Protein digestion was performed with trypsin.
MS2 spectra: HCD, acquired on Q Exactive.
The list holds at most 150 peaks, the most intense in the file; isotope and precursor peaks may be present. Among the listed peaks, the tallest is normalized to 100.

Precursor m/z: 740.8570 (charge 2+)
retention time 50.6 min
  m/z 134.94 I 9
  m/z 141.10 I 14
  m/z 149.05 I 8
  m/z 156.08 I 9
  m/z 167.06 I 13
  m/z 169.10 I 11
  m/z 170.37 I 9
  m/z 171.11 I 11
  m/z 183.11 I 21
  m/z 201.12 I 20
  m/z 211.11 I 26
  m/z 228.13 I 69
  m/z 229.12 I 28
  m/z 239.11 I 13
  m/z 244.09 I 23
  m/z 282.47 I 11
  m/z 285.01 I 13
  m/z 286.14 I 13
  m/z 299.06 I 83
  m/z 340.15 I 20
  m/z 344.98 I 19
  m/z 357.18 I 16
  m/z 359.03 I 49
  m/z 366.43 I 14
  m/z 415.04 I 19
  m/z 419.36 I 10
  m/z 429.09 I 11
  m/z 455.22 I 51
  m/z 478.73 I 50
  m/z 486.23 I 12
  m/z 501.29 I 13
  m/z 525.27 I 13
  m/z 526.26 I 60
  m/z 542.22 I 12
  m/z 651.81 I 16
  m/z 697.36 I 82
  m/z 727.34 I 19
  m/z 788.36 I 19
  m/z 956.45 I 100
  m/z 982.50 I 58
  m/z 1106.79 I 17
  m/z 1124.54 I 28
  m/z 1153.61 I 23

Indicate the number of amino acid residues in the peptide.
Number of residues: 14.

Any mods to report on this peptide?
None to report.

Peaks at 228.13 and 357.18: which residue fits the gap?
Peak-to-peak difference 129.05; matches glutamate (E), residue mass 129.04.

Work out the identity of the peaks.
156.08 → y1
455.22 → y4
526.26 → y5
788.36 → y7
956.45 → y9
478.73 → y9^2+
1124.54 → y11
228.13 → b2
357.18 → b3
525.27 → b5
239.11 → y2-18
211.11 → b2-17
340.15 → b3-17
141.10 → int(PA-28)
169.10 → int(PA)
244.09 → int(NE)

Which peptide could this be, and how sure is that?
LNEPAPAFDAPTTH
Certainty: 0.99